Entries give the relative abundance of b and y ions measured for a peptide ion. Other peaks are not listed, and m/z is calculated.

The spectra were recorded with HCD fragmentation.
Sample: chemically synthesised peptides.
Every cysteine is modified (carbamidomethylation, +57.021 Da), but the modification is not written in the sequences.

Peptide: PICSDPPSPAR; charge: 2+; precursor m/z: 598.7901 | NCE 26
175.119:2 y1
211.144:16 b2
312.677:2 y6++
371.175:12 b3
430.241:1 y4
458.207:3 b4
493.722:6 y9++
527.294:3 y5
550.264:2 y10++
573.234:46 b5
624.346:100 y6
670.286:1 b6
739.373:5 y7
767.339:1 b7
826.405:10 y8
854.371:1 b8
986.436:37 y9
1022.461:1 b10
1099.520:3 y10

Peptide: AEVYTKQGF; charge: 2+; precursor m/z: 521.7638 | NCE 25
166.086:12 y1
201.087:98 b2
223.108:8 y2
300.155:35 b3
351.166:6 y3
372.190:4 y6++
421.724:19 y7++
463.219:4 b4
479.261:14 y4
486.245:3 y8++
564.266:4 b5
580.309:50 y5
692.361:1 b6
743.372:100 y6
820.420:6 b7
842.441:81 y7
877.441:7 b8
971.483:2 y8

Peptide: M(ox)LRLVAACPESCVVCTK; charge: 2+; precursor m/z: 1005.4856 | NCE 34
147.113:29 y1
248.160:43 y2
408.191:100 y3
417.228:14 b3
466.246:14 b8++
507.260:36 y4
606.328:13 y5
700.417:14 b6
771.455:31 b7
931.485:77 b8
1079.486:14 y9
1157.581:22 b10
1381.591:11 y12

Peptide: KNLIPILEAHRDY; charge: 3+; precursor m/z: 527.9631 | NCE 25
182.081:19 y1
283.687:13 b5++
295.638:12 y4++
297.108:2 y2
331.156:29 y5++
340.229:4 b6++
356.229:7 b3
395.678:22 y6++
396.771:9 b7++
452.220:41 y7++
453.209:15 y3
461.292:11 b8++
469.313:48 b4
496.811:3 b9++
508.762:2 y8++
557.288:100 y9++
565.340:8 b10++
566.366:28 b5
590.268:44 y4
613.830:22 y10++
643.391:4 b11++
661.305:45 y5
670.372:26 y11++
679.450:75 b6
700.904:3 b12++
727.394:72 y12++
790.348:57 y6
792.534:17 b7
903.432:25 y7
921.577:9 b8
992.614:3 b9
1016.516:2 y8
1113.569:23 y9

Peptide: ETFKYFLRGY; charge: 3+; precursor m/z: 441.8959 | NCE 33
182.081:4 y1
231.098:1 b2
239.103:3 y2
254.648:1 y4++
328.182:2 y5++
335.166:1 b5++
395.204:33 y3
465.242:4 b7++
473.761:13 y7++
508.288:100 y4
547.295:5 y8++
597.819:1 y9++
655.356:50 y5
669.324:1 b5
818.420:44 y6
929.477:1 b7
946.515:5 y7

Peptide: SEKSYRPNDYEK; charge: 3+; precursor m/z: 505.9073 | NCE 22
147.113:16 y1
217.082:23 b2
345.177:3 b3
376.190:7 b6++
439.219:18 y3
539.252:33 b9++
542.757:8 y8++
554.246:4 y4
586.273:66 y9++
620.783:7 b10++
650.320:100 y10++
685.305:51 b11++
714.841:2 y11++
765.341:3 y6

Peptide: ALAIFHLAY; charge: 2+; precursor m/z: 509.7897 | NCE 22
182.081:22 y1
185.128:51 b2
253.118:3 y2
256.166:23 b3
327.192:1 b6++
366.202:1 y3
369.250:5 b4
382.211:1 y6++
383.734:2 b7++
417.729:7 y7++
419.253:3 b8++
474.271:6 y8++
503.261:5 y4
516.318:1 b5
650.330:26 y5
653.377:15 b6
763.414:25 y6
766.461:6 b7
834.451:100 y7
837.498:22 b8
947.535:2 y8

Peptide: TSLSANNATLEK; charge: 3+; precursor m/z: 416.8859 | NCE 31
147.113:53 y1
189.087:100 b2
276.155:34 y2
302.171:12 b3
389.203:8 b4
460.240:6 b5
490.287:22 y4
561.324:5 y5
574.283:10 b6
675.367:11 y6